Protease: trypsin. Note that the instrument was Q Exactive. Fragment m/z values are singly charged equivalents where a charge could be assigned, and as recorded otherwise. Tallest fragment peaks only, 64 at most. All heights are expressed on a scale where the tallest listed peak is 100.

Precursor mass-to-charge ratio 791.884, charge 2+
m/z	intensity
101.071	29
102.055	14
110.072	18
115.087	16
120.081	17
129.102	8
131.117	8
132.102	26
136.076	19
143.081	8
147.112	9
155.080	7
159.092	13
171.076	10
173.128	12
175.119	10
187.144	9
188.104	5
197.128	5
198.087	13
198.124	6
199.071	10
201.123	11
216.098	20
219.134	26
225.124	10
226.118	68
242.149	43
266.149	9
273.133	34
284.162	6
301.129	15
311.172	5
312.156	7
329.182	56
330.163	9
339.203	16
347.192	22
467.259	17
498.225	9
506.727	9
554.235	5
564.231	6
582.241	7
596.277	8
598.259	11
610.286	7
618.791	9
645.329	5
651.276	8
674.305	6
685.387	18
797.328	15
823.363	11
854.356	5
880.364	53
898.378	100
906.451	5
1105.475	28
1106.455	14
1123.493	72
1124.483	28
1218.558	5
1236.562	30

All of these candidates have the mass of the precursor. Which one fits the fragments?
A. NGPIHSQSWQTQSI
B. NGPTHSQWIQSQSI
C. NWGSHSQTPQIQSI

(C)
The number of matched b and y ions is 5 for A, 5 for B and 10 for C.

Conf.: high, 99%
What each peak is: 101.07 = immonium Q, 110.07 = immonium H, 132.10 = y(1), 159.09 = immonium W, 188.10 = SQ-CO internal, 198.09 = SQ-H2O internal, 198.12 = PQ-CO internal, 201.12 = y(2)-H2O, 216.10 = SQ internal, 219.13 = y(2), 226.12 = PQ internal, 242.15 = QI internal, 273.13 = a(2), 301.13 = b(2), 329.18 = y(3)-H2O, 330.16 = y(3)-NH3, 339.20 = PQI internal, 347.19 = y(3), 467.26 = PQIQ internal, 564.23 = b(5)-H2O, 582.24 = b(5), 618.79 = b(11)^2, 674.31 = b(12)-NH3^2, 685.39 = y(6), 797.33 = b(7), 880.36 = b(8)-H2O, 898.38 = b(8), 1105.48 = b(10)-H2O, 1106.46 = b(10)-NH3, 1123.49 = b(10), 1218.56 = b(11)-H2O